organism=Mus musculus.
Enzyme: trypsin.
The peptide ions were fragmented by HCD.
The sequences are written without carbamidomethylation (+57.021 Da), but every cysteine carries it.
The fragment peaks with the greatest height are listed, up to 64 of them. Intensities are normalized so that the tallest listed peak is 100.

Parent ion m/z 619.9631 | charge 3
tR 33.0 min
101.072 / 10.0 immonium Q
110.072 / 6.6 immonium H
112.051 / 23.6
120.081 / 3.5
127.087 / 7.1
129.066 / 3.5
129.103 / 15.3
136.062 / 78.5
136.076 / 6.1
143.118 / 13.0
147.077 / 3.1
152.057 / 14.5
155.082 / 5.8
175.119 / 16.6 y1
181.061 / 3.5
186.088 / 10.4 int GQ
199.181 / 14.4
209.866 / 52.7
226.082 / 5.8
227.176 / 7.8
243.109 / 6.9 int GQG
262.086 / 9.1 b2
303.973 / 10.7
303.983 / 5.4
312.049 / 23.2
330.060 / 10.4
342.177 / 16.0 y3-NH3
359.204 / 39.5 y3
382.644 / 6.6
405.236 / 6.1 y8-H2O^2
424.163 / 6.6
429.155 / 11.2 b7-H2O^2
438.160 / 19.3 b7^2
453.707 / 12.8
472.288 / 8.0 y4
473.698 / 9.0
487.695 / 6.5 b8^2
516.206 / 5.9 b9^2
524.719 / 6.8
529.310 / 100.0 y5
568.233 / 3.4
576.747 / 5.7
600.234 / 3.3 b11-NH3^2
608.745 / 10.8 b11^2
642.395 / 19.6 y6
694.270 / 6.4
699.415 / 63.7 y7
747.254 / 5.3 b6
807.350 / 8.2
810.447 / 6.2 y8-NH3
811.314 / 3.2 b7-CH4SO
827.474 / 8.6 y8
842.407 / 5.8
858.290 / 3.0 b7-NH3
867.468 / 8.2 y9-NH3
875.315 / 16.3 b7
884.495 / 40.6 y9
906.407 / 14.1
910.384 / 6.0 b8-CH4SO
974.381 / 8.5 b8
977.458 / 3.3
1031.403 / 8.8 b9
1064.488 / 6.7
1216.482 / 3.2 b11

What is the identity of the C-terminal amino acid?
R = arginine.

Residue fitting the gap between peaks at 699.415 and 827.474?
A gap of 128.059 fits glutamine (Q), residue mass 128.059.

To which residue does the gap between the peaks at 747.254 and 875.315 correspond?
Taking the difference yields 128.061, in agreement with glutamine (Q), residue mass 128.059.

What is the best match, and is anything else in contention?
NM(ox)M(ox)NHSQVGQGIGIPSR
Probability: 0.99

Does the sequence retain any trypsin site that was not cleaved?
Zero missed sites.

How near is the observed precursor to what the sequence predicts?
Theoretical m/z = 619.9613, thus error = +2.9 ppm.

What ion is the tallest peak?
The ion y5 gives the peak at m/z 529.310; it corresponds to the last 5 residues (GIPSR), charge 1+.

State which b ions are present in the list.
b2, b6, b7, b8, b9 and b11.